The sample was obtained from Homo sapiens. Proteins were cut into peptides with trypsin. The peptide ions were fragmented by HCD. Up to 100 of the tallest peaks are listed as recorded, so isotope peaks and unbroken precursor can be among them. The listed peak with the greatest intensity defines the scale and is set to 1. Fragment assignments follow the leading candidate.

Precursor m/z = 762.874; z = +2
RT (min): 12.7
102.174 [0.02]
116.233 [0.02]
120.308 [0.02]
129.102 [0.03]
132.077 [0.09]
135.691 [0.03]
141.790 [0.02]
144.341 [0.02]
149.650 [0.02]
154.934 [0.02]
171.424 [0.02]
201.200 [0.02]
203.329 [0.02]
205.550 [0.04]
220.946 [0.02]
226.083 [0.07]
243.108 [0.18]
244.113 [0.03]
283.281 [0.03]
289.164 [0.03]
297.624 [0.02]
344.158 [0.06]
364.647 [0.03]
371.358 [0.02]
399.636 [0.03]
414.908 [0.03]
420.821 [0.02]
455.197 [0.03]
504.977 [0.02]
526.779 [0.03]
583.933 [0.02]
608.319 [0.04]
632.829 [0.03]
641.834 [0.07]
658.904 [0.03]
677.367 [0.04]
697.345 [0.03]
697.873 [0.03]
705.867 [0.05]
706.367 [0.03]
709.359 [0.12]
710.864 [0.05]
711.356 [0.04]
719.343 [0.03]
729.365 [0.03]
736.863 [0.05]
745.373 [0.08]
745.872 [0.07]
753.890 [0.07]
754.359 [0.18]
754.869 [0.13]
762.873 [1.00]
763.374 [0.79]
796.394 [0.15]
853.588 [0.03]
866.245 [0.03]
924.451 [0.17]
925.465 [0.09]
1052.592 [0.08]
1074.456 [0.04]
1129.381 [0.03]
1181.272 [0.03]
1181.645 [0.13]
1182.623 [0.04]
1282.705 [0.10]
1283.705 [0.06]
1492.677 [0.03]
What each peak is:
parent^2 762.873
parent^2 isotope 763.374
b2 243.108
parent-NH3^2 754.359
y8 924.451
y7 796.394
y6 709.359
b2-NH3 226.083
y11^2 641.834
b3 344.158
y12^2 705.867
y5 608.319
b6-H2O 711.356
y9^2 526.779
b6 729.365
y12-NH3^2 697.345
y11-H2O^2 632.829
y2 289.164
y12^2 isotope 706.367
b2 isotope 244.113
b4-H2O 455.197
Best match: NQTEKQSTGVYNR
Match confidence: high
Modified residues: none | Chemical formula: C62H101N21O24 | Backbone bonds with an ion: 9 of 12 | Protein match: Leiomodin-1 (LMOD1, P29536) | Protein positions: 53-65 | Neutral mass: 1523.733 Da | Stretches of unproven order: G9-Y11, N12-R13